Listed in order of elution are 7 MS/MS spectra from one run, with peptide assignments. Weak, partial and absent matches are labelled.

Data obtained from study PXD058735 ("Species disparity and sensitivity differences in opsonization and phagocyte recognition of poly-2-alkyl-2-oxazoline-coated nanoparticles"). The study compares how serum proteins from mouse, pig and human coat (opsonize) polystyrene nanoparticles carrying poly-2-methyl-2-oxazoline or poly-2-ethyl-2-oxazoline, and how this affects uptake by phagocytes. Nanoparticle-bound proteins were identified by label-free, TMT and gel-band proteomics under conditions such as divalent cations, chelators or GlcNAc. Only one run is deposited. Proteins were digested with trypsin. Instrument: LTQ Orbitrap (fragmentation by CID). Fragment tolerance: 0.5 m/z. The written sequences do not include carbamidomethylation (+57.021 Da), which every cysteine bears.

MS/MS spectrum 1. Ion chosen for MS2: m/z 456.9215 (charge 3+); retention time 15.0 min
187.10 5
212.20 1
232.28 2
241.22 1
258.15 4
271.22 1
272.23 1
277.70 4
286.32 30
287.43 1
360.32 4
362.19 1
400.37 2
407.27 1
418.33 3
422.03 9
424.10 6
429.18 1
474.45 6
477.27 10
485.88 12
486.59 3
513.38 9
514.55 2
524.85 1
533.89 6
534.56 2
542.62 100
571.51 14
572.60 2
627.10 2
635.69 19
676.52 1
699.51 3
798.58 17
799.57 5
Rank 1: VWIQRDPNKGR
Estimated confidence: highly likely
Theoretical neutral mass: 1367.7422 Da
Precursor neutral mass: 1367.743 Da
Residues whose order the peaks leave open: R5-D6, K9-R11
Marked peaks:
187.10 5 unassigned
212.20 1 unassigned
232.28 2 unassigned
241.22 1 unassigned
258.15 4 unassigned
271.22 1 unassigned
272.23 1 unassigned
277.70 4 unassigned
286.32 30 b2 or y5²⁺
287.43 1 unassigned
360.32 4 y3
362.19 1 unassigned
400.37 2 unassigned
407.27 1 unassigned
418.33 3 unassigned
422.03 9 y7²⁺
424.10 6 y10³⁺
429.18 1 unassigned
474.45 6 y4
477.27 10 unassigned
485.88 12 y8²⁺
486.59 3 unassigned
513.38 9 unassigned
514.55 2 unassigned
524.85 1 unassigned
533.89 6 unassigned
534.56 2 unassigned
542.62 100 y9²⁺
571.51 14 y5
572.60 2 y5 M+1
627.10 2 unassigned
635.69 19 y10²⁺
676.52 1 unassigned
699.51 3 unassigned
798.58 17 b6
799.57 5 b6 M+1

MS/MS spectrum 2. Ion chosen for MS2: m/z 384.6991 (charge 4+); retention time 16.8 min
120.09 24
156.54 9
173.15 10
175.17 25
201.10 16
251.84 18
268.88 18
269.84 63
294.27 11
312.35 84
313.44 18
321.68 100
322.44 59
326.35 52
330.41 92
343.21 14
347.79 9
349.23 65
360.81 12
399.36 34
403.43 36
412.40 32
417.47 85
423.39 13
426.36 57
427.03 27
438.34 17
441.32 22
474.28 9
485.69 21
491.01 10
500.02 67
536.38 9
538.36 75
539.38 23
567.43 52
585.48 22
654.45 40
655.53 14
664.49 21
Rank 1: RIEHDSLFPEHR
Estimated confidence: almost certain
Theoretical neutral mass: 1534.7641 Da
Precursor neutral mass: 1534.767 Da
Residues whose order the peaks leave open: R1-E3, S6-L7
Marked peaks:
120.09 24 immonium F
156.54 9 unassigned
173.15 10 unassigned
175.17 25 y1
201.10 16 unassigned
251.84 18 unassigned
268.88 18 b4²⁺
269.84 63 y4²⁺
294.27 11 y2-H2O
312.35 84 y2
313.44 18 unassigned
321.68 100 unassigned
322.44 59 unassigned
326.35 52 b5²⁺
330.41 92 unassigned
343.21 14 y5²⁺
347.79 9 unassigned
349.23 65 unassigned
360.81 12 b6-H2O²⁺
399.36 34 b3
403.43 36 unassigned
412.40 32 unassigned
417.47 85 unassigned
423.39 13 unassigned
426.36 57 b7²⁺
427.03 27 unassigned
438.34 17 unassigned
441.32 22 y3
474.28 9 unassigned
485.69 21 unassigned
491.01 10 b8-H2O²⁺
500.02 67 b8²⁺
536.38 9 b4
538.36 75 y4
539.38 23 y4 M+1
567.43 52 unassigned
585.48 22 unassigned
654.45 40 unassigned
655.53 14 unassigned
664.49 21 unassigned

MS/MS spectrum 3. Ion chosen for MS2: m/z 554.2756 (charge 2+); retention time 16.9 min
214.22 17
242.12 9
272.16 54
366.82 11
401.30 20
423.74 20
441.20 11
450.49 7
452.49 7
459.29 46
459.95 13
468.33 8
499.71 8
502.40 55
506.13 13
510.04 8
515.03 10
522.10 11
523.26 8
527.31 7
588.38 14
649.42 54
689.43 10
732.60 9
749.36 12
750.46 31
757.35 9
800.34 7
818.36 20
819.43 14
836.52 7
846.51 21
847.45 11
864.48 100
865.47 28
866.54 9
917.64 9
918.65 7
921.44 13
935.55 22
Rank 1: ATANTFTEPR
Estimated confidence: almost certain
Theoretical neutral mass: 1106.5356 Da
Precursor neutral mass: 1106.537 Da
Residues whose order the peaks leave open: A1-T2, P9-R10
Marked peaks:
214.22 17 unassigned
242.12 9 unassigned
272.16 54 y2
366.82 11 unassigned
401.30 20 y3
423.74 20 unassigned
441.20 11 b5-H2O
450.49 7 unassigned
452.49 7 unassigned
459.29 46 b5
459.95 13 unassigned
468.33 8 y8²⁺
499.71 8 unassigned
502.40 55 y4
506.13 13 unassigned
510.04 8 y9-H2O²⁺
515.03 10 unassigned
522.10 11 unassigned
523.26 8 unassigned
527.31 7 unassigned
588.38 14 b6-H2O
649.42 54 y5
689.43 10 b7-H2O
732.60 9 unassigned
749.36 12 unassigned
750.46 31 y6
757.35 9 unassigned
800.34 7 unassigned
818.36 20 b8-H2O
819.43 14 unassigned
836.52 7 b8
846.51 21 y7-H2O
847.45 11 unassigned
864.48 100 y7
865.47 28 y7 M+1
866.54 9 unassigned
917.64 9 unassigned
918.65 7 unassigned
921.44 13 unassigned
935.55 22 y8

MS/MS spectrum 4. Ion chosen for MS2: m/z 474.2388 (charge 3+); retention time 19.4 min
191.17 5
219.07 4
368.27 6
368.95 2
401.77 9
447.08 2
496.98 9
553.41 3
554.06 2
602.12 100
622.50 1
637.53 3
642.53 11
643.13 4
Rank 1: M[Oxidation]APLGAEFREGAR
Estimated confidence: highly likely
Theoretical neutral mass: 1419.6929 Da
Precursor neutral mass: 1419.695 Da
Residues whose order the peaks leave open: G5-E7, F8-R13
Marked peaks:
191.17 5 a2
219.07 4 b2
368.27 6 y6²⁺
368.95 2 unassigned
401.77 9 y11³⁺
447.08 2 unassigned
496.98 9 y9²⁺
553.41 3 y10²⁺
554.06 2 unassigned
602.12 100 y11²⁺
622.50 1 unassigned
637.53 3 y12²⁺
642.53 11 unassigned
643.13 4 unassigned

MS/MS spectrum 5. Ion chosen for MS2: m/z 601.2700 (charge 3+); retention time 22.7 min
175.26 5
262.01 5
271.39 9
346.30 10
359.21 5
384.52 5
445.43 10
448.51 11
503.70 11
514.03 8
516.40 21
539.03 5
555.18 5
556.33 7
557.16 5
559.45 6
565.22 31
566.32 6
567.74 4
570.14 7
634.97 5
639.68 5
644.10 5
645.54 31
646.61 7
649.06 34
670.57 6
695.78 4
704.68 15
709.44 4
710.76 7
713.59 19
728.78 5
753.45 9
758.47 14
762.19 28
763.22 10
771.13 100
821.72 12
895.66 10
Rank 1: CTDESWQHLEAVGNR
Estimated confidence: almost certain
Theoretical neutral mass: 1800.7849 Da
Precursor neutral mass: 1800.788 Da
Residues whose order the peaks leave open: S5-Q7, G13-N14
Marked peaks:
175.26 5 y1
262.01 5 unassigned
271.39 9 y2-H2O
346.30 10 y3
359.21 5 b3-H2O
384.52 5 unassigned
445.43 10 y4
448.51 11 y8²⁺
503.70 11 unassigned
514.03 8 b8-H2O²⁺
516.40 21 y5
539.03 5 unassigned
555.18 5 unassigned
556.33 7 unassigned
557.16 5 unassigned
559.45 6 unassigned
565.22 31 unassigned
566.32 6 unassigned
567.74 4 unassigned
570.14 7 unassigned
634.97 5 b10-H2O²⁺
639.68 5 unassigned
644.10 5 b10²⁺
645.54 31 y6
646.61 7 y6 M+1
649.06 34 y11²⁺
670.57 6 b11-H2O²⁺
695.78 4 unassigned
704.68 15 y12-H2O²⁺
709.44 4 unassigned
710.76 7 unassigned
713.59 19 y12²⁺
728.78 5 unassigned
753.45 9 unassigned
758.47 14 y7
762.19 28 y13-H2O²⁺
763.22 10 unassigned
771.13 100 y13²⁺
821.72 12 y14²⁺
895.66 10 y8

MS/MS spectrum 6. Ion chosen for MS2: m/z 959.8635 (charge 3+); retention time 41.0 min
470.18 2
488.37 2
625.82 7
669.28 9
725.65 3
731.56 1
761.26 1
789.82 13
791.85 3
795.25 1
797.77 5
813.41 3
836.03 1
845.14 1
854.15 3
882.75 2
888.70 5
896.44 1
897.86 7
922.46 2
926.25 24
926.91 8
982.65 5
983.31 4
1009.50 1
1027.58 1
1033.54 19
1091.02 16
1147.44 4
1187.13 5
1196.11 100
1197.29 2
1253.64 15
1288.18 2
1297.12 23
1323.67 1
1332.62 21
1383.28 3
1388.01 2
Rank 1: LTASDPLDTLGSEGALSPGGLASLLRLPR
Estimated confidence: almost certain
Theoretical neutral mass: 2876.5607 Da
Precursor neutral mass: 2876.569 Da
Residues whose order the peaks leave open: G14-A15, S17-R29
Marked peaks:
470.18 2 unassigned
488.37 2 b5
625.82 7 unassigned
669.28 9 y13²⁺
725.65 3 y14²⁺
731.56 1 unassigned
761.26 1 unassigned
789.82 13 y16²⁺
791.85 3 unassigned
795.25 1 unassigned
797.77 5 y24³⁺
813.41 3 b8
836.03 1 unassigned
845.14 1 unassigned
854.15 3 y17²⁺
882.75 2 unassigned
888.70 5 unassigned
896.44 1 unassigned
897.86 7 y18²⁺
922.46 2 y28³⁺
926.25 24 y19²⁺
926.91 8 unassigned
982.65 5 y20²⁺
983.31 4 unassigned
1009.50 1 unassigned
1027.58 1 b10
1033.54 19 y21²⁺
1091.02 16 y22²⁺
1147.44 4 y23²⁺
1187.13 5 unassigned
1196.11 100 y24²⁺
1197.29 2 unassigned
1253.64 15 y25²⁺
1288.18 2 unassigned
1297.12 23 y26²⁺
1323.67 1 unassigned
1332.62 21 y27²⁺
1383.28 3 unassigned
1388.01 2 unassigned

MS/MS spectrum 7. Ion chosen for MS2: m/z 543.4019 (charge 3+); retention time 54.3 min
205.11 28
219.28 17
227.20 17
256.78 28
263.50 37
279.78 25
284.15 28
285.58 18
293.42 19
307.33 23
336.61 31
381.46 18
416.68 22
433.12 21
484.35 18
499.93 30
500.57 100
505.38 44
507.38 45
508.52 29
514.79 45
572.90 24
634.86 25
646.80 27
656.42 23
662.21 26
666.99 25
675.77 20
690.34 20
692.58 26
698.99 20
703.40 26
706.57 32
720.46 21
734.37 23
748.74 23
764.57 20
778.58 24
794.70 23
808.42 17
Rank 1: no reliable match
Precursor neutral mass: 1627.184 Da